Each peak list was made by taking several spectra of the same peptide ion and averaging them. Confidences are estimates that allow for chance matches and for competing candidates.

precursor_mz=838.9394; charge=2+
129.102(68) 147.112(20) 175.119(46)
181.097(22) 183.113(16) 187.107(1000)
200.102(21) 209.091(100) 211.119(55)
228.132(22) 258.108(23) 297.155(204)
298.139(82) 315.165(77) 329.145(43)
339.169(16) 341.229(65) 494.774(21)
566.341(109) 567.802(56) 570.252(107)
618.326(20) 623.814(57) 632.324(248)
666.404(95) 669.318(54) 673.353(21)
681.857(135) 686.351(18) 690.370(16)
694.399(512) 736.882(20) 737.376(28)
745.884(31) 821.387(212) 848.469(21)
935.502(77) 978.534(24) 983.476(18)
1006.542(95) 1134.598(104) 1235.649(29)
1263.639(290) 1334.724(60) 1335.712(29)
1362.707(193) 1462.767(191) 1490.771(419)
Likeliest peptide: ARLPQQPGSAQEVQPA (0.99)
Modifications: none
Elemental formula: C71H117N23O24
Intensity explained: 87%
Source protein: Tol-Pal system protein TolB (tolB, P0A855)
Taxon: Escherichia coli
Order not shown by the fragments: A1-L3, P4-Q5, P7-G8, P15-A16
Identified fragments:
- 187.107: y2
- 694.399: b6
- 1490.771: b14
- 1263.639: b12
- 632.324: b12²⁺
- 297.155: y3-H2O
- 1362.707: b13
- 1462.767: a14
- 681.857: b13²⁺
- 566.341: b5
- 570.252: internal PGSAQE
- 1134.598: b11
- 666.404: a6
- 1006.542: b10
- 298.139: y3-NH3
- 935.502: b9
- 315.165: y3
- 341.229: b3
- 1334.724: a13
- 623.814: b12-NH3²⁺
- 567.802: b11²⁺
- 211.119: b2-NH3
- 329.145: internal AQE
- 745.884: b14²⁺
- 1335.712: a13 13C
- 1235.649: a12
- 737.376: b14-NH3²⁺
- 978.534: a10
- 258.108: internal QE
- 228.132: internal VQ
- 200.102: internal AQ
- 848.469: b8
- 736.882: b14-H2O²⁺
- 983.476: y10

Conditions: Organism of origin: Escherichia coli. The spectra were recorded with HCD fragmentation.